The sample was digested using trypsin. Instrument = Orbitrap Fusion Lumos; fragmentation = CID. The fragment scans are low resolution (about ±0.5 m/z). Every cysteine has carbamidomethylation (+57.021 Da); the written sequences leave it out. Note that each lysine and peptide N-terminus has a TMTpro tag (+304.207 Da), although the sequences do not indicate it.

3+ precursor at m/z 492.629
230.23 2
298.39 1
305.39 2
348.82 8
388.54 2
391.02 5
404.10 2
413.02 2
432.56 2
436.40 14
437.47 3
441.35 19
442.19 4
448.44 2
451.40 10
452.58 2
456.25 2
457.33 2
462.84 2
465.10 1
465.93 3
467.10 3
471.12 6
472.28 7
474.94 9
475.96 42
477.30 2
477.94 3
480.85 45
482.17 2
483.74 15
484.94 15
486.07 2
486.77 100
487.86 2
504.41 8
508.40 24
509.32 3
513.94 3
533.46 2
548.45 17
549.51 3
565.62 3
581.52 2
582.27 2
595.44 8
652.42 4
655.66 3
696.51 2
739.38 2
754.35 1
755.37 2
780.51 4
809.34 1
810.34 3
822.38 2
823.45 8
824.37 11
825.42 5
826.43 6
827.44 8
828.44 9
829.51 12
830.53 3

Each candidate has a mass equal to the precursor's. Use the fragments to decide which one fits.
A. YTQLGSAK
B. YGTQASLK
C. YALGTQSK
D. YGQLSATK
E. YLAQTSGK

The answer is E, YLAQTSGK. b and y ions matched to peaks: 4 for A, 5 for B, 6 for C, 4 for D and 13 for E.

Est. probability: 99%
Fragment matches: y_4++ = 348.82, b_5++ = 441.35, y_6++ = 448.44, y_1 = 451.40, y_1 isotope = 452.58, b_6-H2O++ = 475.96, prec-H2O+++ = 486.77, b_7-H2O++ = 504.41, y_2 = 508.40, y_2 isotope = 509.32, b_2 = 581.52, y_3 = 595.44, b_3 = 652.42, y_4 = 696.51, b_4 = 780.51